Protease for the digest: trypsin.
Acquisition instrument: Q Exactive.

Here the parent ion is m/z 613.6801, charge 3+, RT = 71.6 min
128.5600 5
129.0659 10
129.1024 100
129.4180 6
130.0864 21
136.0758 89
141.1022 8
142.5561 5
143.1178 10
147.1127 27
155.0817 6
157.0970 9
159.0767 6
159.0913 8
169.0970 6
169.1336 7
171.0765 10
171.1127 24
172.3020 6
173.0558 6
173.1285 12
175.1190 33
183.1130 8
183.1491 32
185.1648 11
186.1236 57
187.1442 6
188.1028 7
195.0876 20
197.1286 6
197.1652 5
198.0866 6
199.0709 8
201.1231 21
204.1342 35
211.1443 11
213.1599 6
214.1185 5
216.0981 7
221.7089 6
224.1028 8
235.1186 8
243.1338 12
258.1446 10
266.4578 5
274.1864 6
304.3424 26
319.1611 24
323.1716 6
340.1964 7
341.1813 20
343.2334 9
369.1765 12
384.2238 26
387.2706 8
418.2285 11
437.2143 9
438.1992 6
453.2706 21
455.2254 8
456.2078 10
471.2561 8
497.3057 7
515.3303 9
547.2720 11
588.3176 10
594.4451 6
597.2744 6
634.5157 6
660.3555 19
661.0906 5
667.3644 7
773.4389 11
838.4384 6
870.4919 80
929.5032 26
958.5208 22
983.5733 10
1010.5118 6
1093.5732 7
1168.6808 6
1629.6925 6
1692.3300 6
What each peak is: [(147.1127, "y1"), (204.1342, "y2"), (319.1611, "y3"), (418.2285, "y4"), (547.2720, "y5"), (660.3555, "y6"), (773.4389, "y7"), (870.4919, "y8"), (983.5733, "y9"), (216.0981, "b2"), (129.1024, "y1-H2O"), (130.0864, "y1-NH3"), (186.1236, "y2-H2O"), (198.0866, "b2-H2O"), (199.0709, "b2-NH3"), (369.1765, "b4-NH3"), (455.2254, "b5-H2O"), (456.2078, "b5-NH3"), (838.4384, "b9-H2O"), (188.1028, "a2"), (258.1446, "int(SGL)"), (384.2238, "int(PTGK)"), (453.2706, "int(PLLE)"), (497.3057, "int(PTGKL)"), (667.3644, "int(PLLEVD)")]
Interpretation: QSGLSPTGKLPLLEVDGK (very high, 99%)
Precursor error: +1.9 ppm | Share of listed intensity explained: 45% | Neutral mass: 1838.018 Da | Residues whose order the peaks leave open: Q1-S2, G3-K9